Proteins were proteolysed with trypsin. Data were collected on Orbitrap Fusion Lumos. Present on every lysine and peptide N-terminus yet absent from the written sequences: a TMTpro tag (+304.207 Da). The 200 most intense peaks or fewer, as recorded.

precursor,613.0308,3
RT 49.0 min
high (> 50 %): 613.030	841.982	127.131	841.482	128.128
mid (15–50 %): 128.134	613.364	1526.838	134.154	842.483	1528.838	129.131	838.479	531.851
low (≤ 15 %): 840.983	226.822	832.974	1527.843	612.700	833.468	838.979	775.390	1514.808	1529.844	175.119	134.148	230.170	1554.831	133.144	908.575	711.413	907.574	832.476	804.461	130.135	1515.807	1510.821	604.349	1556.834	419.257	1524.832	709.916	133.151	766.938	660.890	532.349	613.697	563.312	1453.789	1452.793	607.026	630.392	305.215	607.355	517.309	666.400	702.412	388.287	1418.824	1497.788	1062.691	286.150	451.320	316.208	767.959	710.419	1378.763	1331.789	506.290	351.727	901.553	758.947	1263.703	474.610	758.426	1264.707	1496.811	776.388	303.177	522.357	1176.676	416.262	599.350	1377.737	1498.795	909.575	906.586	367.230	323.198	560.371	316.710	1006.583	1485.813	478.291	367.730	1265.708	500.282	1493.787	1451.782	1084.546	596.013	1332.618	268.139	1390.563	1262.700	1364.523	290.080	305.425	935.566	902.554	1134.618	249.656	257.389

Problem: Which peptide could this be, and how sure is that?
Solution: NSGPDKLTLQR, secure

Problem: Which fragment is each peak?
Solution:
127.131: reporter
128.128: reporter
128.134: reporter
129.131: reporter
130.135: reporter
133.144: reporter
133.151: reporter
134.148: reporter
134.154: reporter
175.119: y_1
286.150: y_2-NH3
303.177: y_2
305.215: intact tag
416.262: y_3
419.257: b_1
478.291: a_2
500.282: y_4-NH3
506.290: b_2
517.309: y_4
531.851: y_6^2+
532.349: y_6^2+ M+1
563.312: b_3
604.349: b_6^2+
607.026: precursor-H2O^3+
613.030: precursor^3+
613.364: precursor^3+ M+1
613.697: precursor^3+ M+2
630.392: y_5
660.890: b_7^2+
666.400: y_9^2+
702.412: b_8-H2O^2+
709.916: y_10^2+
710.419: y_10^2+ M+1
711.413: b_8^2+
758.947: b_9-H2O^2+
767.959: b_9^2+
775.390: b_5
776.388: b_5 M+1
1062.691: y_6
1331.789: y_9
1418.824: y_10

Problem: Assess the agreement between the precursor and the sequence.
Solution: The computed m/z is 613.0311; the error is therefore -0.5 ppm.

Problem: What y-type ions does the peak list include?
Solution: y1, y2, y3, y4, y5, y6, y9 and y10.